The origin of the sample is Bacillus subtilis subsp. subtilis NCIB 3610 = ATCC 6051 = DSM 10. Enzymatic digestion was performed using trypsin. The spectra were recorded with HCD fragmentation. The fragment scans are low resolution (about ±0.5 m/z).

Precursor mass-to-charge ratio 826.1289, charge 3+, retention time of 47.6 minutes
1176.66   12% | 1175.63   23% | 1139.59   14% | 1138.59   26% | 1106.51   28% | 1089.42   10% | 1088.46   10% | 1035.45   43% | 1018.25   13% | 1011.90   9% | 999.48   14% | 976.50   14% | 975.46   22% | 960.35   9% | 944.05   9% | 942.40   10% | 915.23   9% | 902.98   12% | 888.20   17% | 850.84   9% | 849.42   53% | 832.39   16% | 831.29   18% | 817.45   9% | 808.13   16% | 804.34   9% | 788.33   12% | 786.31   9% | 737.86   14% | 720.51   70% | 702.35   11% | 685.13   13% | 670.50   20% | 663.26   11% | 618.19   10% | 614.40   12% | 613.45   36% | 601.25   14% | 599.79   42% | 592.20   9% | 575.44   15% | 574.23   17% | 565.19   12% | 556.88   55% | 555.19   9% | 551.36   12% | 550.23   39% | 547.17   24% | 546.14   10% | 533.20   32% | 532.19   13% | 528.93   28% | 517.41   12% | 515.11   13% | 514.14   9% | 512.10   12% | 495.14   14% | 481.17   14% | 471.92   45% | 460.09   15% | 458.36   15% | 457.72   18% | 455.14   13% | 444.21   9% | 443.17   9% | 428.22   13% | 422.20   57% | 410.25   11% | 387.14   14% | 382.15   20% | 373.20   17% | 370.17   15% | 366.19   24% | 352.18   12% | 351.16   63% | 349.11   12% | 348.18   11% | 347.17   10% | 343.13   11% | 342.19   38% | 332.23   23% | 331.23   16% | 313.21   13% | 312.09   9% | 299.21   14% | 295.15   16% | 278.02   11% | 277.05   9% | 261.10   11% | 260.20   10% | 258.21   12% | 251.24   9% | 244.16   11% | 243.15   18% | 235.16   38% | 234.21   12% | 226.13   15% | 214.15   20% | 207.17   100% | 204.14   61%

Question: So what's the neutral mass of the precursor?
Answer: Subtract 1.00728 from the m/z and multiply the result by 3: 2475.365 Da.

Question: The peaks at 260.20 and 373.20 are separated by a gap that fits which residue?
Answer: The interval measures 113.00 and matches leucine or isoleucine (L/I), residue mass 113.08.

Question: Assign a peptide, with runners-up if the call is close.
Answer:
1. NVQIHGVGHIGLLYSSQVNSLIK (0.99)

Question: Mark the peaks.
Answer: 260.20 (y2); 373.20 (y3); 975.46 (y9); 1138.59 (y10); 1011.90 (y19^2+); 214.15 (b2); 342.19 (b3); 455.14 (b4); 592.20 (b5); 942.40 (b9); 471.92 (b9^2+); 556.88 (b11^2+); 613.45 (b12^2+); 574.23 (y5 or b5-H2O); 788.33 (y22^3+ or b8-NH3); 976.50 (y9 M+1); 1139.59 (y10 M+1)

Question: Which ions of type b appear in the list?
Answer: b2, b3, b4, b5, b9, b11 and b12.

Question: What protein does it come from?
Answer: Lipase EstA (estA, P37957), residues 179 to 201.

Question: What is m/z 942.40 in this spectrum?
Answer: m/z 942.40 is assigned as b9, that is, the first 9 residues (NVQIHGVGH), charge 1+.